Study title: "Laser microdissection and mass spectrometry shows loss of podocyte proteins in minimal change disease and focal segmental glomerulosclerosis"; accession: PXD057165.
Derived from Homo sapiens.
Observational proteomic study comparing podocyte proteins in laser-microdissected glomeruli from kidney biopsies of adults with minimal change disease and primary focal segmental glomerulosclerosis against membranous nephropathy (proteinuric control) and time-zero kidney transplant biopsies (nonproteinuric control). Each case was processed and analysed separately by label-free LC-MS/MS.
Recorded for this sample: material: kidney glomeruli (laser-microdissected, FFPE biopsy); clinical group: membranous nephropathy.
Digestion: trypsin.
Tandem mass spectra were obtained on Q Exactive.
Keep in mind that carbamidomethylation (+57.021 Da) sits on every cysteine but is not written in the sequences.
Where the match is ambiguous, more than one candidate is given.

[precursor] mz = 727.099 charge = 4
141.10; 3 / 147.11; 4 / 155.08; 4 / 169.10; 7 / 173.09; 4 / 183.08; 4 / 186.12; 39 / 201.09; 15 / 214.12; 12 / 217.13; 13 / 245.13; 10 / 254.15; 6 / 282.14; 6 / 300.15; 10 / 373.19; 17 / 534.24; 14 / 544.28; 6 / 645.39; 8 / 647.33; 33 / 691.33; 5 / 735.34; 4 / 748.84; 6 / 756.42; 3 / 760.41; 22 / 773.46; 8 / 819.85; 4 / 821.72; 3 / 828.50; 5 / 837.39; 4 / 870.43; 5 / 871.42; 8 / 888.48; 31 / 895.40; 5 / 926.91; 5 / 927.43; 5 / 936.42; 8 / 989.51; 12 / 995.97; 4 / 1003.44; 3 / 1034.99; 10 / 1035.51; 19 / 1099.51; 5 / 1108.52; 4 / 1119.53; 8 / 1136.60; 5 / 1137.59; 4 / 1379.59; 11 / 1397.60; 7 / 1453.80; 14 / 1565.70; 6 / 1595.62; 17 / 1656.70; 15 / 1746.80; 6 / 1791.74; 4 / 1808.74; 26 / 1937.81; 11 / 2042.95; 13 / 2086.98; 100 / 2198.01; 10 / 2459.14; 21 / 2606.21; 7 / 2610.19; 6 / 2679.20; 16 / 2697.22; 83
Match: EAVFPFQPGSVAEVCITFDQANLTVK plus a calcium ion in place of two protons (+37.947 Da), site not determined
P(correct): 0.90
Taxon: Homo sapiens
Fragment matches:
y1 +K	147.11
y6	645.39
y7 +Q	773.46
y8 +D	888.48
y10 +TF	1136.60
y15	1746.80
y19	2086.98
y22 +PFQ	2459.14
y23 +F	2606.21
b2 +EA	201.09
b3 +V	300.15
b5 +FP	544.28
b13	1397.60
b15 +VC	1656.70
y7-NH3	756.42
y19-H2O^2	1034.99
y20-NH3	2198.01
y20-NH3^2	1099.51
b2-H2O	183.08
b3-H2O	282.14
b13-H2O	1379.59
a2	173.09
int. PFQ	373.19